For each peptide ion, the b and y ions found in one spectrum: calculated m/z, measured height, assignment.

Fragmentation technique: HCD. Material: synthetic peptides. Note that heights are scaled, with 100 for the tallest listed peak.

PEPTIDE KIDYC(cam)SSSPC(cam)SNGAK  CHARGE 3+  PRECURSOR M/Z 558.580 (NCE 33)
Mz 147.113; intensity 17; ann y1+
Mz 242.186; intensity 3; ann b2+
Mz 275.171; intensity 5; ann y3+
Mz 340.657; intensity 5; ann b5++
Mz 357.213; intensity 6; ann b3+
Mz 367.169; intensity 69; ann y7++
Mz 389.214; intensity 7; ann y4+
Mz 410.685; intensity 5; ann y8++
Mz 476.246; intensity 20; ann y5+
Mz 520.277; intensity 16; ann b4+
Mz 636.277; intensity 40; ann y6+
Mz 680.307; intensity 13; ann b5+
Mz 733.330; intensity 100; ann y7+
Mz 767.339; intensity 8; ann b6+
Mz 773.319; intensity 2; ann y14++
Mz 820.362; intensity 16; ann y8+
Mz 854.371; intensity 11; ann b7+
Mz 907.394; intensity 4; ann y9+
Mz 941.403; intensity 6; ann b8+
Mz 994.426; intensity 3; ann y10+

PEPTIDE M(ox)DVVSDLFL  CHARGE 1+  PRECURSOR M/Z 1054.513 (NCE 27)
Mz 263.070; intensity 27; ann b2+
Mz 279.170; intensity 10; ann y2+
Mz 362.138; intensity 100; ann b3+
Mz 461.206; intensity 66; ann b4+
Mz 548.238; intensity 10; ann b5+
Mz 663.265; intensity 57; ann b6+
Mz 693.382; intensity 6; ann y6+
Mz 776.349; intensity 69; ann b7+
Mz 923.418; intensity 53; ann b8+

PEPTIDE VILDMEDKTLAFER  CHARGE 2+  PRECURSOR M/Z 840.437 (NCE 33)
Mz 175.119; intensity 25; ann y1+
Mz 213.160; intensity 91; ann b2+
Mz 304.162; intensity 7; ann y2+
Mz 326.244; intensity 8; ann b3+
Mz 432.751; intensity 2; ann y7++
Mz 441.271; intensity 24; ann b4+
Mz 451.230; intensity 16; ann y3+
Mz 490.264; intensity 5; ann y8++
Mz 522.267; intensity 27; ann y4+
Mz 523.265; intensity 4; ann b9++
Mz 554.785; intensity 7; ann y9++
Mz 572.311; intensity 3; ann b5+
Mz 620.306; intensity 40; ann y10++
Mz 635.351; intensity 23; ann y5+
Mz 677.819; intensity 37; ann y11++
Mz 701.354; intensity 2; ann b6+
Mz 734.361; intensity 100; ann y12++
Mz 736.399; intensity 50; ann y6+
Mz 790.903; intensity 31; ann y13++
Mz 816.381; intensity 4; ann b7+
Mz 864.494; intensity 50; ann y7+
Mz 944.476; intensity 2; ann b8+
Mz 979.521; intensity 46; ann y8+
Mz 1045.523; intensity 4; ann b9+
Mz 1108.563; intensity 49; ann y9+
Mz 1158.608; intensity 1; ann b10+
Mz 1229.645; intensity 1; ann b11+
Mz 1239.604; intensity 41; ann y10+
Mz 1354.631; intensity 65; ann y11+
Mz 1467.715; intensity 57; ann y12+
Mz 1580.799; intensity 2; ann y13+

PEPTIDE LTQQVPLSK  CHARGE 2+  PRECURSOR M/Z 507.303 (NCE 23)
Mz 147.113; intensity 7; ann y1+
Mz 215.139; intensity 44; ann b2+
Mz 234.145; intensity 13; ann y2+
Mz 343.198; intensity 6; ann b3+
Mz 347.229; intensity 3; ann y3+
Mz 400.237; intensity 69; ann y7++
Mz 444.282; intensity 100; ann y4+
Mz 450.761; intensity 52; ann y8++
Mz 471.256; intensity 14; ann b4+
Mz 543.350; intensity 32; ann y5+
Mz 570.325; intensity 26; ann b5+
Mz 671.409; intensity 58; ann y6+
Mz 780.461; intensity 5; ann b7+
Mz 799.467; intensity 89; ann y7+
Mz 867.493; intensity 3; ann b8+
Mz 900.515; intensity 27; ann y8+

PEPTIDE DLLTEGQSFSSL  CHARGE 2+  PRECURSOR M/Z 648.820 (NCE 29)
Mz 132.102; intensity 26; ann y1+
Mz 219.134; intensity 58; ann y2+
Mz 229.118; intensity 100; ann b2+
Mz 306.166; intensity 12; ann y3+
Mz 342.202; intensity 46; ann b3+
Mz 443.250; intensity 13; ann b4+
Mz 453.234; intensity 3; ann y4+
Mz 540.266; intensity 5; ann y5+
Mz 572.293; intensity 3; ann b5+
Mz 629.314; intensity 4; ann b6+
Mz 725.346; intensity 3; ann y7+
Mz 757.373; intensity 5; ann b7+
Mz 844.405; intensity 7; ann b8+